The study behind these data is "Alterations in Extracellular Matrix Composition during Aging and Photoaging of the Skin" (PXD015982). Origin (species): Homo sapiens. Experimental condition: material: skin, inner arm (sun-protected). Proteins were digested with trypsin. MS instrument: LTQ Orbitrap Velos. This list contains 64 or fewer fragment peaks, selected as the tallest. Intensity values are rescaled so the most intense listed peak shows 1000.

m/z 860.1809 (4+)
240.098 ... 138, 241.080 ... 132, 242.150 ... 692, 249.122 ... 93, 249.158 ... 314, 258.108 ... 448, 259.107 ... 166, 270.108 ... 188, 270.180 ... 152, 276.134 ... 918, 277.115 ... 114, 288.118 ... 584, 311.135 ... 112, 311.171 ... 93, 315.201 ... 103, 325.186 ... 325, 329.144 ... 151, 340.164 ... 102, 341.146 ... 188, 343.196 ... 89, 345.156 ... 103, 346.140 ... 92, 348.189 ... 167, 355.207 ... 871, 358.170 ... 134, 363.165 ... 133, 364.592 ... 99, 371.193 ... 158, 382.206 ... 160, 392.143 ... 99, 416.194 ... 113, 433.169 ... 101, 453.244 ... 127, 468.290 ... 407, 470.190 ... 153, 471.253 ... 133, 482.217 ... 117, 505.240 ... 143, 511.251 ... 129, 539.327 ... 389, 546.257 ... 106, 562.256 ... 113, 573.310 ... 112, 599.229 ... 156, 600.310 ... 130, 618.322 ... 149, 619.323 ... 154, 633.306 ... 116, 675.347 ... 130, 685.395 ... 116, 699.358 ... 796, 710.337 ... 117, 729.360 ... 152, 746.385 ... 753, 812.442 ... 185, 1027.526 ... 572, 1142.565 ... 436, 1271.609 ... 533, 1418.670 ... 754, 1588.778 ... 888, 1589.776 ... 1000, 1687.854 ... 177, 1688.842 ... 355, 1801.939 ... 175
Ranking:
1. FQSAAIGALQEASEAYLVGLFEDTNLC[Carbamidomethyl]AIHAK, 99%
Formula: C153H237N39O49S; Theoretical neutral mass: 3436.6973 Da; Error: -0.8 ppm; Bonds covered: 18 of 31; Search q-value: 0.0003; Taxon: Homo sapiens; Stretches of unproven order: F1-Q2, L9-L17, T24-N25, H30-K32
Ion assignments: [(240.098, "int QE-H2O"), (242.150, "int LQ"), (258.108, "int QE"), (259.107, "b2-NH3"), (270.108, "int EAS-H2O"), (270.180, "int LVG"), (276.134, "b2"), (288.118, "int EAS"), (311.135, "int QEA-H2O"), (329.144, "int QEA"), (343.196, "int SAAI"), (345.156, "b3-H2O"), (346.140, "b3-NH3"), (348.189, "int AYL"), (355.207, "y3"), (358.170, "int QSAA"), (363.165, "b3"), (371.193, "int LQE"), (392.143, "int FED"), (416.194, "b4-H2O"), (468.290, "y4"), (482.217, "int C[Carbamidomethyl]AIH"), (505.240, "b5"), (511.251, "y13+++"), (539.327, "y5"), (600.310, "b6-H2O"), (618.322, "b6"), (675.347, "b7"), (699.358, "y6"), (729.360, "b8-NH3"), (746.385, "b8"), (812.442, "y7"), (1027.526, "y9"), (1142.565, "y10"), (1271.609, "y11"), (1418.670, "y12"), (1588.778, "y14"), (1589.776, "y14 isotope"), (1687.854, "y15")]